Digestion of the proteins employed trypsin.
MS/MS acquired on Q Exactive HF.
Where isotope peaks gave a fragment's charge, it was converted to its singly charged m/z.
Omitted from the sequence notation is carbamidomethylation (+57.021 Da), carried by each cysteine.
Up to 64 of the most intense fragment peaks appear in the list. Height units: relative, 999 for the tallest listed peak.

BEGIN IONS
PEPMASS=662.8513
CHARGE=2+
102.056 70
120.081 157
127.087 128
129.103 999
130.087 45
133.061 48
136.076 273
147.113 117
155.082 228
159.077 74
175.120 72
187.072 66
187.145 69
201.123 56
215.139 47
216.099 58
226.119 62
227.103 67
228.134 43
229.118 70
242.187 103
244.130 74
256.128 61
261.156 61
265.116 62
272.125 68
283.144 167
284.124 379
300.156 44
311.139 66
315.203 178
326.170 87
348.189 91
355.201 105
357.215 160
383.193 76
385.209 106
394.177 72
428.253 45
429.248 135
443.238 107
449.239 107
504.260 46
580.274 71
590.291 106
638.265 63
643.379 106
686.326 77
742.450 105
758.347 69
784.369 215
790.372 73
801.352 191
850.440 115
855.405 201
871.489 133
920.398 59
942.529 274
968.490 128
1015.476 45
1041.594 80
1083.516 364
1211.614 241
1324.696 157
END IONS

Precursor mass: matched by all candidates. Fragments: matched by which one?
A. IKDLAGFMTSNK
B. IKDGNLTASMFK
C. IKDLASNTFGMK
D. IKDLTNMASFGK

The answer is IKDLAGFMTSNK, option A. b and y ions matched in the spectrum: 12 for A, 6 for B, 8 for C and 7 for D.

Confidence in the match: confident, 99%
Matched peaks:
m/z 129.103: y1-H2O
m/z 1083.516: y10
m/z 1211.614: y11
m/z 784.369: y7
m/z 855.405: y8
m/z 357.215: b3
m/z 1324.696: precursor
m/z 120.081: imm. F
m/z 968.490: y9
m/z 147.113: y1
m/z 449.239: y4
m/z 242.187: b2
m/z 348.189: y3
m/z 244.130: y2-NH3
m/z 580.274: y5
m/z 261.156: y2
m/z 428.253: internal KDLA
m/z 130.087: y1-NH3
m/z 300.156: internal DLA